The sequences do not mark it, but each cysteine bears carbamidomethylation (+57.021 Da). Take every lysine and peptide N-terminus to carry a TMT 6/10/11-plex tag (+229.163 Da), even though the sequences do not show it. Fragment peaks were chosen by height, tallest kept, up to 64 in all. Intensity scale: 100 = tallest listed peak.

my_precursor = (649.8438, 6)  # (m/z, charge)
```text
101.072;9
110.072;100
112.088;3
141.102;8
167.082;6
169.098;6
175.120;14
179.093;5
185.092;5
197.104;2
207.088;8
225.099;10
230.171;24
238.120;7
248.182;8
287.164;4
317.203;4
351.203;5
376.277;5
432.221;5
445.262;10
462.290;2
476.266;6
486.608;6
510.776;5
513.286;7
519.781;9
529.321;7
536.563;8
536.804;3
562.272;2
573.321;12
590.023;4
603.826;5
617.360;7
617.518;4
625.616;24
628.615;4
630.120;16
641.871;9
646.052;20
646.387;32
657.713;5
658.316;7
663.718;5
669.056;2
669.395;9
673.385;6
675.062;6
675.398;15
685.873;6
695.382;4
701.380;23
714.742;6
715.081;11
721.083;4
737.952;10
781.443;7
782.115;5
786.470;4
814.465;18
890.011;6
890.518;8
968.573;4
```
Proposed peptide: SQQQLHSPALS[Phospho]PAHS[Phospho]PAKQPLGKPEQER (weak); else SQQQLHS[Phospho]PALSPAHS[Phospho]PAKQPLGKPEQER (very weak); else SQQQLHS[Phospho]PALS[Phospho]PAHSPAKQPLGKPEQER (very weak)
These differ only in where the modification sits.
Source protein: Protein bassoon (Bsn, O88737); Protein's organism: Mus musculus; Observed mass: 3893.019 Da
Explained peaks under the best match:
- Q immonium, 101.07
- H immonium, 110.07
- R-17 immonium, 112.09
- int PA-28, 141.10
- int SP-18, 167.08
- int PA, 169.10
- y1, 175.12
- int SP, 185.09
- int HS-28, 197.10
- int HS-18, 207.09
- int HS, 225.10
- whole tag, 230.17
- b1, 317.20
- y3, 432.22
- b2, 445.26
- b6^2+, 476.27
- b7-18^2+, 510.78
- b7^2+, 519.78
- y7^2+, 536.80
- b3, 573.32
- y11^3+, 590.02
- b9^2+, 603.83
- y9^2+, 641.87
- y13^3+, 646.05
- y13^3+ isotope, 646.39
- y5, 658.32
- a4, 673.39
- b4, 701.38
- a5, 786.47
- b5, 814.47
- y13^2+, 968.57

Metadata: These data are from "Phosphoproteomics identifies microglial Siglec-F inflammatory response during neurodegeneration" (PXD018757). Sampled organism(s): Mus musculus. The sample: method: TMT labelled, phosphopeptide enrichment, LC-MS/MS. Digestion protease: trypsin. Fragmentation type: HCD.